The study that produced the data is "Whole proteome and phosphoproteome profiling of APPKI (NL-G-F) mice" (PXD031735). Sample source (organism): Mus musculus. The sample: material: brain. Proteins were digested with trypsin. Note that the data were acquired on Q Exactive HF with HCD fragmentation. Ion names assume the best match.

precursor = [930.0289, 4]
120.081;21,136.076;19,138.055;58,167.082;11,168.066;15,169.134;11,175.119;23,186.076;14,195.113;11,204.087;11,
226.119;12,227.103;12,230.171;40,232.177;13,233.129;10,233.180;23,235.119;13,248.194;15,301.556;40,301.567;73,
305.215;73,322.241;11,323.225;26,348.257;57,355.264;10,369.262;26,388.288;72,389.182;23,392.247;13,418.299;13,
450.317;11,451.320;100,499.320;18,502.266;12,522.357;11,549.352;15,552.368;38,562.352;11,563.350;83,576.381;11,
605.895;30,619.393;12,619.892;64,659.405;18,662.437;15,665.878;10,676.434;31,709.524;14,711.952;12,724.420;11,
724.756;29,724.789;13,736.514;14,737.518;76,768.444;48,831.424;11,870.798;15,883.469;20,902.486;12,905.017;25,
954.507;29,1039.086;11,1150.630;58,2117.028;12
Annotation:
136.076  immonium Y
305.215  tag ion
369.262  b1^2
389.182  internal PYQ
451.320  y1
499.320  b3^2
502.266  internal PYQL
552.368  y2
563.350  b4^2
619.892  b5^2
659.405  internal PEK[+304.2071]
676.434  b6^2
709.524  a1
711.952  b7^2
737.518  b1
768.444  y4
883.469  y5
905.017  y11^2
954.507  y6
1150.630  y8
What it could be:
#1 [+304.2071]-K[+304.2071]PYQLIAQDNEPEK[+304.2071]PVADSETK[+304.2071], probability 0.99
Modified residues: a TMTpro tag on the N-terminus, a TMTpro tag on K1, a TMTpro tag on K14 and a TMTpro tag on K22; Formula: C141[13C]28H274N32[15N]8O51; Mass error: +2.3 ppm; Intensity explained: 47%; Protein match: Excitatory amino acid transporter 1 (Slc1a3, P56564); Residues: 521-542; Taxon: Mus musculus; Measured neutral mass: 3716.086 Da; Order not shown by the fragments: P2-Y3, Q8-E11, P12-K14, P15-V16, S19-E20